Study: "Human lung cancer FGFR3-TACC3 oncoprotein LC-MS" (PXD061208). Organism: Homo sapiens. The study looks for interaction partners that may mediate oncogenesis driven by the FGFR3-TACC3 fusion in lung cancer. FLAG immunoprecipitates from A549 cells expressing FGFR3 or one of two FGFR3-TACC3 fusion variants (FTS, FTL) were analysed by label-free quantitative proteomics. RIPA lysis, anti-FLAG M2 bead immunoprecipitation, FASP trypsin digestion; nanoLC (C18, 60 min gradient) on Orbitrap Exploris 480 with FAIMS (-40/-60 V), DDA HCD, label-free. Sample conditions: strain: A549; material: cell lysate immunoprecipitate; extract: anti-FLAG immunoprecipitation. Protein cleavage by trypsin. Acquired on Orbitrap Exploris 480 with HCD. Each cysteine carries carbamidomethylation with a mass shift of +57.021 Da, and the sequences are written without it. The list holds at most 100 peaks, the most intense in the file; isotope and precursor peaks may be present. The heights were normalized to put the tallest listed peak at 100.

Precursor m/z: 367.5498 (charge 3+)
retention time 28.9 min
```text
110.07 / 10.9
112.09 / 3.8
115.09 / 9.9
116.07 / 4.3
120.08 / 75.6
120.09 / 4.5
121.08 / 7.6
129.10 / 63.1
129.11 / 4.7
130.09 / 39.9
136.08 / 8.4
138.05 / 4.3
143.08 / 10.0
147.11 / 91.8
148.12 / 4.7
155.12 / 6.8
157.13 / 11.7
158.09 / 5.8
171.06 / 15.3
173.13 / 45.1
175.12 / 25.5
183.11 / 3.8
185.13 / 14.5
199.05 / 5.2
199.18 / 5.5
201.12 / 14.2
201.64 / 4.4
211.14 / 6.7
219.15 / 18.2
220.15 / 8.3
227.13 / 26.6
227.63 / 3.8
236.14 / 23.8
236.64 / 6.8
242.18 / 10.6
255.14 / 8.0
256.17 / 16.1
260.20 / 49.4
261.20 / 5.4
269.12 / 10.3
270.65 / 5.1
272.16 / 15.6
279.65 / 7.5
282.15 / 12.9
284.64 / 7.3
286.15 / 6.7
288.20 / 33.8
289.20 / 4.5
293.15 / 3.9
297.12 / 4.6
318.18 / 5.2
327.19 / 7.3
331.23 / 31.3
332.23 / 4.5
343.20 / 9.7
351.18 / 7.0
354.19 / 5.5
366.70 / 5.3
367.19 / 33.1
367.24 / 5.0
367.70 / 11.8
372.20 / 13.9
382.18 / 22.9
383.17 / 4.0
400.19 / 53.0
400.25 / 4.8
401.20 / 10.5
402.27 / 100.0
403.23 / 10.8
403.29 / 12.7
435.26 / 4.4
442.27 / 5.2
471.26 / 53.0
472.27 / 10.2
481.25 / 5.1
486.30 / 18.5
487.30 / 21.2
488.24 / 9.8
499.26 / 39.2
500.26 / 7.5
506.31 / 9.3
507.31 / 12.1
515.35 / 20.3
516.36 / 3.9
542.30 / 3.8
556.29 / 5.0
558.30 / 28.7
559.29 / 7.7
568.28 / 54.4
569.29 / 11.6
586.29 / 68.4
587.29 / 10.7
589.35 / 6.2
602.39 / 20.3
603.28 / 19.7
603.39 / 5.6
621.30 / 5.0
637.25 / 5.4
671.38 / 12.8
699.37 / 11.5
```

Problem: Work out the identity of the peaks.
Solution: y1 = 147.11, y2 = 260.20, y3 = 331.23, y4 = 402.27, y4^2 = 201.64, y5 = 515.35, y6 = 602.39, y10^2 = 486.30, b2 = 286.15, b4 = 400.19, b5 = 499.26, b6 = 586.29, b7 = 699.37, y1-H2O = 129.10, y1-NH3 = 130.09, y2-H2O = 242.18, b2-NH3 = 269.12, b4-H2O = 382.18, b5-H2O = 481.25, b6-H2O = 568.28, b6-H2O^2 = 284.64, a4 = 372.20, a5 = 471.26, a6 = 558.30, a7 = 671.38, int AA-CO = 115.09, int AA = 143.08, int LA-CO = 157.13, int SL-CO = 173.13, int SL-H2O = 183.11, int LA = 185.13, int SL = 201.12, int LAA = 256.17, int SLA = 272.16, int SLAA = 343.20, immonium R-NH3 = 112.09, immonium R = 129.11, y1 iso1 = 148.12, y2 iso1 = 261.20, y3 iso1 = 332.23, b4 iso1 = 401.20, a5 iso1 = 472.27, b5 iso1 = 500.26, y5 iso1 = 516.36, b6-H2O iso1 = 569.29, b6 iso1 = 587.29, y6 iso1 = 603.39

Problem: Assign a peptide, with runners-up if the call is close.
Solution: ERGGVSLAALK
Est. probability: 0.99

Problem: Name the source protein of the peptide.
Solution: Histone H1.1 (H1-1, Q02539), residues 56 to 66.

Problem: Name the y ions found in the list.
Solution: y1, y2, y3, y4, y5, y6 and y10.